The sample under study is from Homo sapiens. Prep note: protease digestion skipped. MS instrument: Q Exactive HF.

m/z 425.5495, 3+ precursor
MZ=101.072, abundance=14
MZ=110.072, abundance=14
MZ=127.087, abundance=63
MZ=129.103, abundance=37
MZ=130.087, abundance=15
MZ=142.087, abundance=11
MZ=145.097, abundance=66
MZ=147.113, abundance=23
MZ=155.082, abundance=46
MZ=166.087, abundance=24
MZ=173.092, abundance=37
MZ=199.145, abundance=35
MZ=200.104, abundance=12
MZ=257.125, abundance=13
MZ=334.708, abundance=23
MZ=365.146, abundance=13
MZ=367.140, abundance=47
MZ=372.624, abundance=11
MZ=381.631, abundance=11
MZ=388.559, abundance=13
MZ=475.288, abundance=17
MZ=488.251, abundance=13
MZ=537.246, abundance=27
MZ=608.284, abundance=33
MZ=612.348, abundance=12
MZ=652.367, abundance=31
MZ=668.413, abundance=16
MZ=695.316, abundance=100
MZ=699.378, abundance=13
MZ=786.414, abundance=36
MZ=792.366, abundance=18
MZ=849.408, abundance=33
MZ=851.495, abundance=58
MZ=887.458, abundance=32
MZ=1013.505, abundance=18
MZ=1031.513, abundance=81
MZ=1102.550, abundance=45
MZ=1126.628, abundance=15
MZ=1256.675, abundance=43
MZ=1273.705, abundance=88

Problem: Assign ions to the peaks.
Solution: {"1031.51": "y10", "145.10": "a2", "155.08": "b2-H2O", "1102.55": "y11", "129.10": "y1-H2O", "173.09": "b2", "786.41": "y7", "887.46": "y8", "147.11": "y1", "1013.51": "y10-H2O", "475.29": "y4", "130.09": "y1-NH3", "101.07": "Imm-Q", "110.07": "Imm-H", "699.38": "y6", "612.35": "y5"}

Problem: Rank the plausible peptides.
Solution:
#1 ATAGSTSSHSLQK (prob. 99%)